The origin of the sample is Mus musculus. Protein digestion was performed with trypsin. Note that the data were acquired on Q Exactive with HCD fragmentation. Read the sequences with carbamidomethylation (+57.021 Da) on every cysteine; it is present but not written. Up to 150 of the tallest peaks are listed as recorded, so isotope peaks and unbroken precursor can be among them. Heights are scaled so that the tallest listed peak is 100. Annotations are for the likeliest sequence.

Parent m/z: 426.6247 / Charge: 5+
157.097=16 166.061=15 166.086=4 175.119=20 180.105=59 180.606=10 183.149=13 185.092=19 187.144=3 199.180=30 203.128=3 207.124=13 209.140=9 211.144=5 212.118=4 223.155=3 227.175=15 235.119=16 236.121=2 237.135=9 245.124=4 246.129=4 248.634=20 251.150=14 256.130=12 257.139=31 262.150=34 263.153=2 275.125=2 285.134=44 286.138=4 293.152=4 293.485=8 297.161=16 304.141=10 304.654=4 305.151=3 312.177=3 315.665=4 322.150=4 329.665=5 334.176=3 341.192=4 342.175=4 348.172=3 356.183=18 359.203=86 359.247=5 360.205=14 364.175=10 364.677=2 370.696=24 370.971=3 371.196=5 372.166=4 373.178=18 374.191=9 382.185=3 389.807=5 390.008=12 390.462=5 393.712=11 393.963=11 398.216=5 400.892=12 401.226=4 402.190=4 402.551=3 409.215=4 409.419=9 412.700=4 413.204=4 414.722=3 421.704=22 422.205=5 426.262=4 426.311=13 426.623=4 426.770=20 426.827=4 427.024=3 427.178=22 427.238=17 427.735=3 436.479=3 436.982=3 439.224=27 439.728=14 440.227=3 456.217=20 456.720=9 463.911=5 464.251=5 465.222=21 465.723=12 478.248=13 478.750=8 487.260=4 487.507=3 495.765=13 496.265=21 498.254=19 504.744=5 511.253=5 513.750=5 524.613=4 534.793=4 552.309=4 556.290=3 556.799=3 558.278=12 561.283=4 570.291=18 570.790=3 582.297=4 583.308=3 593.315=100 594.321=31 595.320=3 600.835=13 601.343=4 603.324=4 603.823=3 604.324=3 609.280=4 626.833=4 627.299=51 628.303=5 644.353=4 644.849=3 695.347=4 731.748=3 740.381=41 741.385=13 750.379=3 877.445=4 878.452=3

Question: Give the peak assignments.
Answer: 157.097 a2, 175.119 y1, 180.105 y3 2+, 180.606 y3 2+ iso1, 183.149 int PI-CO, 185.092 b2, 199.180 int II-CO, 207.124 int PH-CO, 209.140 int HV-CO, 211.144 int PI, 223.155 int IH-CO, 227.175 int II, 235.119 int PH, 236.121 int PH iso1, 237.135 int HV, 245.124 y2-NH3, 248.634 y4 2+, 251.150 int IH, 257.139 int HF-CO, 262.150 y2, 263.153 y2 iso1, 275.125 int HH, 285.134 int HF, 286.138 int HF iso1, 293.152 y7 3+, 297.161 y5 2+, 304.141 b3-H2O, 322.150 b3, 341.192 y3-H2O, 342.175 y3-NH3, 348.172 b6 2+, 359.203 y3, 360.205 y3 iso1, 370.696 y6 2+, 371.196 y6 2+ iso1, 372.166 int HFS, 374.191 int HVH, 382.185 int HFP, 389.807 y16 5+, 398.216 int IHF, 400.892 y10 3+, 401.226 y10 3+ iso1, 409.215 y17 5+, 409.419 y17 5+ iso1, 412.700 b7-H2O 2+, 413.204 b7-H2O 2+ iso1, 421.704 b7 2+, 422.205 b7 2+ iso1, 426.623 prec 5+, 426.827 prec 5+ iso1, 427.024 prec 5+ iso2, 439.224 y7 2+, 439.728 y7 2+ iso1, 440.227 y7 2+ iso2, 456.217 b8-H2O 2+, 456.720 b8-H2O 2+ iso1, 463.911 b12 3+, 465.222 b8 2+, 465.723 b8 2+ iso1, 478.248 y4-H2O, 495.765 y8 2+, 496.265 y4, 504.744 b9-H2O 2+, 511.253 int HVHH, 513.750 b9 2+, 524.613 y13 3+, 552.309 y9 2+, 558.278 b5, 561.283 b10-H2O 2+, 570.291 b10 2+, 570.790 b10 2+ iso1, 593.315 y5, 594.321 y5 iso1, 595.320 y5 iso2, 600.835 y10 2+, 603.324 y15 3+, 626.833 b11 2+, 644.353 y11 2+, 644.849 y11 2+ iso1, 740.381 y6, 741.385 y6 iso1, 877.445 y7, 878.452 y7 iso1

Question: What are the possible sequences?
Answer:
1. SPHVHHFSPIIHFPHPSR: 99%